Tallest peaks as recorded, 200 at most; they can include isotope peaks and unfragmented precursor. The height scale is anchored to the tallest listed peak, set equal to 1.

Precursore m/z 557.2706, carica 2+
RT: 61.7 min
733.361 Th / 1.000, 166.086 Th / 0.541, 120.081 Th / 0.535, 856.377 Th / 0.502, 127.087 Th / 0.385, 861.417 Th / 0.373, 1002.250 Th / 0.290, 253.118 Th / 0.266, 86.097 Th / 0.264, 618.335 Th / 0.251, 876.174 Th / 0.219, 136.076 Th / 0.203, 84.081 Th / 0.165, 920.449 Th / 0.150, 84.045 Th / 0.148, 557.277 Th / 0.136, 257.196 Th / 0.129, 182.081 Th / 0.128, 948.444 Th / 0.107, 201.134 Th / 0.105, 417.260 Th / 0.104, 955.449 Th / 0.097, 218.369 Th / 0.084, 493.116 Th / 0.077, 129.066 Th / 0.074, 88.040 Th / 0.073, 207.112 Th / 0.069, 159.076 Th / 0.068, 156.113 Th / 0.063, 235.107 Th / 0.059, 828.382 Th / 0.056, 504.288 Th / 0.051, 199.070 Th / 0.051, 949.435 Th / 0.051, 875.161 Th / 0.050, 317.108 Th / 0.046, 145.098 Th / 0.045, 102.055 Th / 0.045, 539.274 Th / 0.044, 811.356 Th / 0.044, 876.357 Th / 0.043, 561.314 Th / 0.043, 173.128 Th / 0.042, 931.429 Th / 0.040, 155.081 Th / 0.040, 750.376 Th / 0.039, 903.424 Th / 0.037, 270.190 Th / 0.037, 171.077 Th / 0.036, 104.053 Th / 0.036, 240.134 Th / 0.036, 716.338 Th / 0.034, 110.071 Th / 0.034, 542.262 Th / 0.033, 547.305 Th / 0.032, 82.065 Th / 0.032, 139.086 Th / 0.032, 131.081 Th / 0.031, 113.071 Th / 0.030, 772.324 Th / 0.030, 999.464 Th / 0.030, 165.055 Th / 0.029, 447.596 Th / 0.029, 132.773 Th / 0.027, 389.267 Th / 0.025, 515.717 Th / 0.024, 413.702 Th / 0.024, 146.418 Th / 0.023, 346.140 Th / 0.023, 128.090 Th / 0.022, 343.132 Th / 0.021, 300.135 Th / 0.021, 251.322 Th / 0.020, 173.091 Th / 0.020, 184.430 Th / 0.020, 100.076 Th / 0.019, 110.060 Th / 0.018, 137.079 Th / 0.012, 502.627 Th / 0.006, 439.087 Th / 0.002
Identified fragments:
166.086	y1+ +F
253.118	y2+ +S
270.190	b2+ +RI
417.260	b3+ +F
504.288	b4+ +S
561.314	b5+ +G
618.335	b6+ +G
733.361	b7+ +D
861.417	b8+ +Q
948.444	b9+ +S
235.107	y2-H2O+
716.338	b7-NH3+
931.429	b9-NH3+
389.267	a3+
317.108	int SGGD
84.045	imm(Q-NH3)
86.097	imm(L/I)
88.040	imm(D)
120.081	imm(F)
Leading candidate: RIFSGGDQSF (prob. 99%)
Modified residues: none
Elemental formula: C49H72N14O16
Theoretical neutral mass: 1112.5251 Da
Share of listed intensity explained: 48%
Cleavages seen: 8 of 9
From protein: Probable E3 ubiquitin-protein ligase HERC4 (HERC4, Q5GLZ8)
Order not shown by the fragments: R1-I2

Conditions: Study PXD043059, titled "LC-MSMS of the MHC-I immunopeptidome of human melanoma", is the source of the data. The material is from Homo sapiens. Recorded for this sample: extract: MHC class I immunoprecipitated peptides. Undigested sample; no protease applied. Instrument: orbitrap.